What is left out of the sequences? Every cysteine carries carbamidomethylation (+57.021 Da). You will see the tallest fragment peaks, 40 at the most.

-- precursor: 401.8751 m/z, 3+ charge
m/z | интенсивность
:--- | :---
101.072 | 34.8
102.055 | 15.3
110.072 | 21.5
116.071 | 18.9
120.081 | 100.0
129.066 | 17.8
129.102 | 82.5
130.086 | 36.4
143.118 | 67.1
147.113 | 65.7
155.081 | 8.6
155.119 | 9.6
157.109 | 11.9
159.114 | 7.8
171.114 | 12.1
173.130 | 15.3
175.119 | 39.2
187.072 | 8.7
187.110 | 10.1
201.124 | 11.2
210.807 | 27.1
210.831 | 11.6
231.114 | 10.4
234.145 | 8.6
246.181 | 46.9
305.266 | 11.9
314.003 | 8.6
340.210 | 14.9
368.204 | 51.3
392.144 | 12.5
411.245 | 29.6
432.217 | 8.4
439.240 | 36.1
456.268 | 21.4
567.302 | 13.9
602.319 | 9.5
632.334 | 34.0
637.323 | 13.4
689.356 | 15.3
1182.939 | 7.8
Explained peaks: 120.08 is F immonium; 129.10 is y1-H2O; 147.11 is y1; 368.20 is b4; 246.18 is y2; 130.09 is y1-NH3; 439.24 is b5; 101.07 is Q immonium; 411.25 is a5; 102.06 is E immonium; 340.21 is a4; 567.30 is b6; 637.32 is y5; 392.14 is internal FED
Best hit: RPGGAQFEDVK
Assignment confidence: high, 99%
Could also be: none close
Elemental formula: C52H82N16O17
Monoisotopic mass: 1202.6044 Da
Share of listed intensity explained: 56%
Backbone bonds with an ion: 5 of 10
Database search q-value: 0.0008
Observed mass: 1202.603 Da
Stretches of unproven order: R1-G4, F7-D9

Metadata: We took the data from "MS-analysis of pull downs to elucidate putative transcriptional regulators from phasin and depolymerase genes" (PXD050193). The sample was sourced from Cupriavidus necator H16. Conditions of this sample: strain: Re2058/pCB113 (derived from H16); material: promoter pull-down eluate from crude protein extract; medium: mineral salts medium with canola oil and urea; treatment: promoter DNA pull-down. Proteolysis: trypsin. The instrument was Q Exactive HF. Fragment m/z values are singly charged equivalents where a charge could be assigned, and as recorded otherwise.